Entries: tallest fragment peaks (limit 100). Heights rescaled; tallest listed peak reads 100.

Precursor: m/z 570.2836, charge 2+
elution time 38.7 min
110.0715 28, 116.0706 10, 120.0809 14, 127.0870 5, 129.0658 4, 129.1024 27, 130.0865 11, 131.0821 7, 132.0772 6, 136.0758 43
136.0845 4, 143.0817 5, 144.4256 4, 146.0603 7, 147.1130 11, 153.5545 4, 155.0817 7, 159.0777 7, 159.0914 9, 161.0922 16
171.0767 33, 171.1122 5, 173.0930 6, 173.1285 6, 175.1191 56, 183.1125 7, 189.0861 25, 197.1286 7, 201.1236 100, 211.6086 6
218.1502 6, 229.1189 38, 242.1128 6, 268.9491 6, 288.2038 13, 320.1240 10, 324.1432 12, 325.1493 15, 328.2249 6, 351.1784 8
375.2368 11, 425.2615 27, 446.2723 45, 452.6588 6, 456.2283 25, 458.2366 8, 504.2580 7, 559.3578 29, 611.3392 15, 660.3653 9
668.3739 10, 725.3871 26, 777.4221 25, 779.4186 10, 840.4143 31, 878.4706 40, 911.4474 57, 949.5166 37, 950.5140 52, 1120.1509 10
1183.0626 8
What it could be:
1. DLADNWHIR, confident, 99%
Chemical formula: C50H74N16O15 | Precursor mass error: +0.6 ppm | Matched intensity: 40% | Backbone bonds with an ion: 7 of 8 | Protein: Chitobiosyldiphosphodolichol beta-mannosyltransferase (ALG1, Q9BT22) | Location: 202-210 | Neutral mass: 1138.553 Da
Peak labels:
110.0715,imm H
159.0914,imm W
175.1191,y1
201.1236,a2
229.1189,b2
288.2038,y2
425.2615,y3
456.2283,y7++
504.2580,y8-NH3++
611.3392,y4
725.3871,y5
840.4143,y6
911.4474,y7

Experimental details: The sample was taken from Homo sapiens. Fragmentation mode: HCD.